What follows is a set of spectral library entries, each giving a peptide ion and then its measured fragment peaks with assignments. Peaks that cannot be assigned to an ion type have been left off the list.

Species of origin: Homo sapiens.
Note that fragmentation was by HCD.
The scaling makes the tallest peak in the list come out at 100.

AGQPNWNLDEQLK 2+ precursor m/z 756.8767
129.066 30 b2
129.102 11 y1-H2O
130.086 8 y1-NH3
147.113 17 y1
159.091 5 imm W
184.108 6 internal PN-CO
186.087 14 internal GQ
212.103 44 internal PN
229.130 11 a3
257.125 22 b3
260.197 14 y2
273.134 5 internal NW-CO
301.129 5 internal NW
371.229 8 y3-NH3
373.136 5 internal DEQ
388.255 11 y3
398.184 14 internal PNW
451.191 5 b5-NH3
486.217 2 internal LDEQ
499.288 8 y4-H2O
512.225 8 internal PNWN
517.298 28 y4
620.309 21 y10-NH3²⁺
625.309 7 internal PNWNL
628.817 82 y10²⁺
632.324 36 y5
637.272 5 b6-NH3
654.301 5 b6
683.841 12 y11-H2O²⁺
740.341 13 internal PNWNLD
745.410 29 y6
859.451 56 y7
1045.532 54 y8
1142.550 5 y9-NH3
1159.576 24 y9
1239.610 7 y10-NH3
1256.627 100 y10
Probability correct: 99%

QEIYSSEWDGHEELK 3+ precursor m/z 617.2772
129.102 100 y1-H2O
130.086 37 y1-NH3
136.075 97 imm Y
147.076 7 internal SS-CO
147.112 42 y1
157.060 7 internal SS-H2O
159.091 52 imm W
175.071 6 internal SS
189.087 7 internal SE-CO
217.081 9 internal SE
223.107 14 internal YS-CO
230.113 17 a2
240.097 27 b2-H2O
241.080 11 b2-NH3
242.186 7 y2-H2O
251.102 7 internal YS
258.107 19 b2
260.196 23 y2
353.182 16 b3-H2O
354.164 7 b3-NH3
498.723 6 y8-NH3²⁺
507.235 8 y8²⁺
516.243 10 b4-H2O
518.283 10 y4
562.757 7 y9-H2O²⁺
655.339 10 y5
658.792 9 y11²⁺
712.362 24 y6
827.388 25 y7
1013.466 23 y8
1142.502 8 y9
1316.573 9 y11
Probability correct: 99%

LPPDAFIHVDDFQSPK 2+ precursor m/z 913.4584
110.072 4 imm H
120.080 17 imm F
129.102 8 y1-H2O
130.087 3 y1-NH3
147.113 3 y1
183.149 25 a2
211.144 15 b2
216.100 3 internal QS
226.155 5 y2-H2O
244.165 35 y2
284.123 7 internal PDA
290.183 4 b3-H2O
310.140 15 internal PPD
331.197 17 y3
381.175 9 internal PPDA
431.196 8 internal PDAF
528.247 6 y9-NH3²⁺
606.325 20 y5
613.330 7 a6
641.331 19 b6
681.339 5 internal PDAFIH
702.356 7 y12²⁺
721.352 6 y6
754.414 14 b7
808.393 17 y14²⁺
836.377 6 y7
856.916 100 y15²⁺
935.447 16 y8
1072.504 58 y9
1185.589 20 y10
1332.648 8 y11
1615.780 34 y14
Probability correct: 99%

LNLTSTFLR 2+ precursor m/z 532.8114
120.081 3 imm F
175.119 19 y1
200.140 7 a2
211.109 21 b2-NH3
228.135 100 b2
288.205 10 y2
341.223 5 b3
536.326 18 y4
623.353 65 y5
724.397 64 y6
837.487 65 y7
Probability correct: 99%

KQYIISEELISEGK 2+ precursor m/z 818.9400
129.102 100 y1-H2O
136.075 17 imm Y
147.112 11 y1
186.122 13 y2-H2O
187.107 12 y2-NH3
204.134 48 y2
239.149 49 b2-H2O
240.134 42 b2-NH3
257.160 20 b2
315.166 16 y3-H2O
346.123 12 internal SEE
402.210 11 b3-H2O
405.213 13 internal QYI
420.207 95 y4
459.206 15 internal ISEE
533.302 53 b4
646.382 46 b5
745.892 12 b13²⁺
775.406 13 y7
991.490 88 b8
1104.582 93 b9
1217.667 44 b10
1380.717 40 y12
Probability correct: 99%